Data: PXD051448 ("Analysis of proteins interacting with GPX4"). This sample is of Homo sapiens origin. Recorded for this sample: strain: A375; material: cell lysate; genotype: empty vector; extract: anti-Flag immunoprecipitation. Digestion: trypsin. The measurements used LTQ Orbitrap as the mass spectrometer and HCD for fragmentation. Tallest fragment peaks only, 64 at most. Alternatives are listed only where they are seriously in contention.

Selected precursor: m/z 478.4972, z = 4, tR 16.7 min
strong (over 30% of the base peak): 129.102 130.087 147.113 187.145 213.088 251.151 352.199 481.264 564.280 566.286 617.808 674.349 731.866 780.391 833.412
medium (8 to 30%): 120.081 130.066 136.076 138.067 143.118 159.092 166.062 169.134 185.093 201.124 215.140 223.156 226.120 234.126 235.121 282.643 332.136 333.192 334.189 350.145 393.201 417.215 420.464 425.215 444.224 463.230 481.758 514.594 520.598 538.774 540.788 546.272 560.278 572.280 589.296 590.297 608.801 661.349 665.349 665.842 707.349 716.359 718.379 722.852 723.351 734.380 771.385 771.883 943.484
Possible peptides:
1. TLHPDLGTDKDKEQWK 0.99
Elemental formula: C84H131N23O28
Mass error: +3.3 ppm
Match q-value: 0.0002
Taxon: Homo sapiens
Residues the ladder does not order: T1-L2, E13-Q14
Interpreted peaks: 129.10: y1-H2O; 130.09: y1-NH3; 147.11: y1; 159.09: W immonium; 185.09: internal-PD-CO; 187.15: a2; 213.09: internal-PD; 215.14: b2; 223.16: internal-LH-CO; 235.12: internal-HP; 251.15: internal-LH; 282.64: b5²⁺; 333.19: y2; 334.19: b3-H2O; 350.15: internal-HPD; 352.20: b3; 393.20: y9³⁺; 417.22: y6²⁺; 444.22: y3-NH3; 463.23: internal-LHPD; 481.26: y7²⁺; 520.60: y13³⁺; 538.77: y8²⁺; 546.27: b5-H2O; 564.28: b5; 566.29: y14³⁺; 572.28: y4-H2O; 589.30: y9²⁺; 590.30: y4; 608.80: y10-H2O²⁺; 617.81: y10²⁺; 661.35: b12²⁺; 665.35: y11-H2O²⁺; 665.84: y11-NH3²⁺; 674.35: y11²⁺; 718.38: y5; 722.85: y12-H2O²⁺; 723.35: y12-NH3²⁺; 731.87: y12²⁺; 734.38: b7; 771.39: y13-H2O²⁺; 771.88: y13-NH3²⁺; 780.39: y13²⁺; 833.41: y6